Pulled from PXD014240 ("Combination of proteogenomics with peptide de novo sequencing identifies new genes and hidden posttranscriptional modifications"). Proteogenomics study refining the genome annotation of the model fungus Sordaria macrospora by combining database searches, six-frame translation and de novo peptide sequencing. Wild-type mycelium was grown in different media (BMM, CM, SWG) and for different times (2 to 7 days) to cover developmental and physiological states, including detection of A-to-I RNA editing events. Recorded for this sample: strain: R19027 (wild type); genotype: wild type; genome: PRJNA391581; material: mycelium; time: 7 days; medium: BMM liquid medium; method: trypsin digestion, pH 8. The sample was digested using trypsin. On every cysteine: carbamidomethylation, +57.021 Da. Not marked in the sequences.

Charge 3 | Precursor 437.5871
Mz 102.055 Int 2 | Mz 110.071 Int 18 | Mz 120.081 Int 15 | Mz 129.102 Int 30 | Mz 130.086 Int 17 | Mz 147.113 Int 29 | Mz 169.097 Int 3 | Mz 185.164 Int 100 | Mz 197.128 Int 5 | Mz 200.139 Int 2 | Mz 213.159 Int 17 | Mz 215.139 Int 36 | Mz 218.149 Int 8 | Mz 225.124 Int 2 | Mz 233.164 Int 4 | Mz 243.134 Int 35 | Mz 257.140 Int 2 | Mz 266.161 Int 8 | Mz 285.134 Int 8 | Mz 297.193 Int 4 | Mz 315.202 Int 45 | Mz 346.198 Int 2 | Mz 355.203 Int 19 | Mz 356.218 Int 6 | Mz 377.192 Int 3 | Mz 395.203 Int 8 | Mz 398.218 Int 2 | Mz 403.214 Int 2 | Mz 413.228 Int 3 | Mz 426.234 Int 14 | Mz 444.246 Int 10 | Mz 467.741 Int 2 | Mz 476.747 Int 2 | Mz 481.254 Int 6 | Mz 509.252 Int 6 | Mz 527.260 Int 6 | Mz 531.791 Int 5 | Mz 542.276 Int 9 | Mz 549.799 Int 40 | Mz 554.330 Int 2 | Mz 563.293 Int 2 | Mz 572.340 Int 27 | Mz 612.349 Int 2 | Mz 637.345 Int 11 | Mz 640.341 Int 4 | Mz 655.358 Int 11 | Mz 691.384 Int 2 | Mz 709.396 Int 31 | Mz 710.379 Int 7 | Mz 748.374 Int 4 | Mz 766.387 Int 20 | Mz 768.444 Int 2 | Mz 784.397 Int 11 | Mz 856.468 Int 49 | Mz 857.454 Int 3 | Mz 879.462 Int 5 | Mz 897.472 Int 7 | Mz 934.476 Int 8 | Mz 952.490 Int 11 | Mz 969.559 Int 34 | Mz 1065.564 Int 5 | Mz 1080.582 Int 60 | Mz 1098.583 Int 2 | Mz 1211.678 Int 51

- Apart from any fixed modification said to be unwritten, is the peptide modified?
  No modifications to list.

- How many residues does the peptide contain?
  The peptide is 11 residues long.

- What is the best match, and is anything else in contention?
  VIELFHKEPAK
Confidence in the match: high, 99%

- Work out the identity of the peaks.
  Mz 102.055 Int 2 Imm-E | Mz 110.071 Int 18 Imm-H | Mz 120.081 Int 15 Imm-F | Mz 129.102 Int 30 y1-H2O | Mz 130.086 Int 17 y1-NH3 | Mz 147.113 Int 29 y1 | Mz 169.097 Int 3 internal-PA | Mz 185.164 Int 100 a2 | Mz 197.128 Int 5 ? | Mz 200.139 Int 2 y2-H2O | Mz 213.159 Int 17 b2 | Mz 215.139 Int 36 internal-IE-CO | Mz 218.149 Int 8 y2 | Mz 225.124 Int 2 internal-IE-H2O | Mz 233.164 Int 4 ? | Mz 243.134 Int 35 internal-IE | Mz 257.140 Int 2 internal-FH-CO | Mz 266.161 Int 8 internal-HK | Mz 285.134 Int 8 internal-FH | Mz 297.193 Int 4 y3-H2O | Mz 315.202 Int 45 y3 | Mz 346.198 Int 2 y6-H2O(2+) | Mz 355.203 Int 19 y6(2+) | Mz 356.218 Int 6 internal-IEL | Mz 377.192 Int 3 internal-HKE-H2O | Mz 395.203 Int 8 internal-HKE | Mz 398.218 Int 2 internal-LFH | Mz 403.214 Int 2 ? | Mz 413.228 Int 3 internal-FHK | Mz 426.234 Int 14 y4-H2O | Mz 444.246 Int 10 y4 | Mz 467.741 Int 2 ? | Mz 476.747 Int 2 ? | Mz 481.254 Int 6 ? | Mz 509.252 Int 6 ? | Mz 527.260 Int 6 internal-ELFH | Mz 531.791 Int 5 ? | Mz 542.276 Int 9 ? | Mz 549.799 Int 40 y9(2+) | Mz 554.330 Int 2 y5-H2O | Mz 563.293 Int 2 ? | Mz 572.340 Int 27 y5 | Mz 612.349 Int 2 ? | Mz 637.345 Int 11 ? | Mz 640.341 Int 4 ? | Mz 655.358 Int 11 ? | Mz 691.384 Int 2 y6-H2O | Mz 709.396 Int 31 y6 | Mz 710.379 Int 7 ? | Mz 748.374 Int 4 ? | Mz 766.387 Int 20 ? | Mz 768.444 Int 2 ? | Mz 784.397 Int 11 ? | Mz 856.468 Int 49 y7 | Mz 857.454 Int 3 ? | Mz 879.462 Int 5 ? | Mz 897.472 Int 7 ? | Mz 934.476 Int 8 ? | Mz 952.490 Int 11 ? | Mz 969.559 Int 34 y8 | Mz 1065.564 Int 5 ? | Mz 1080.582 Int 60 y9-H2O | Mz 1098.583 Int 2 y9 | Mz 1211.678 Int 51 y10

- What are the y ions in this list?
  y1, y2, y3, y4, y5, y6, y7, y8, y9 and y10.

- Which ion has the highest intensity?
  m/z 185.164, ion a2, the first 2 residues (VI), charge 1+, minus CO.

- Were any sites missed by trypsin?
  1 found, after K7.